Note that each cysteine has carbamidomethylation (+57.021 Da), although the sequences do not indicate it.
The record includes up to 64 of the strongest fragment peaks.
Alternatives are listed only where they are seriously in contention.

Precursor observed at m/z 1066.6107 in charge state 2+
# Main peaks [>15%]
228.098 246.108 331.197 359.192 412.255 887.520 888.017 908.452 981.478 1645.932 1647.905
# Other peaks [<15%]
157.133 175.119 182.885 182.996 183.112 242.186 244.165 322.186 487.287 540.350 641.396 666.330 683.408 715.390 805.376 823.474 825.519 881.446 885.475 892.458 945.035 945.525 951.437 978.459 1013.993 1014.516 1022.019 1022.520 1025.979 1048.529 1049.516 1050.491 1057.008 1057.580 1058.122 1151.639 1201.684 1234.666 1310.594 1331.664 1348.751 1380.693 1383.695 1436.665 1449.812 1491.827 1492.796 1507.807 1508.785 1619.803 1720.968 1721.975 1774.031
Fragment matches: 244.165 is y2+ +PK | 412.255 is y4+ +PA | 540.350 is y5+ +K | 641.396 is y6+ +T | 825.519 is y8+ +AL | 1201.684 is y11+ +NYV | 1348.751 is y12+ +F | 1449.812 is y13+ +T | 1645.932 is y15+ +PV | 823.474 is y15++ | 1774.031 is y16+ +K | 887.520 is y16++ | 246.108 is b3+ +SSA | 359.192 is b4+ +I | 487.287 is b5+ +K | 683.408 is b7+ +PV | 1491.827 is b14+ | 1720.968 is b16+ +TK | 945.035 is b18++ +PA | 228.098 is b3-H2O+ | 331.197 is a4+ | 242.186 is int IK | 888.017 is y16++ isotope | 1721.975 is b16+ isotope
Candidates, best first: {"SSAIKPVTFNYVALTKPAPK": "near certain"}
Molecular formula: C100H162N24O27 | Matched intensity: 59% | Bond coverage: 11 of 19 | Order not shown by the fragments: S1-A3, P6-V7, N10-V12, A13-L14, P17-A18, P19-K20

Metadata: Protein digestion was performed with trypsin. Data were collected with HCD fragmentation on Q Exactive.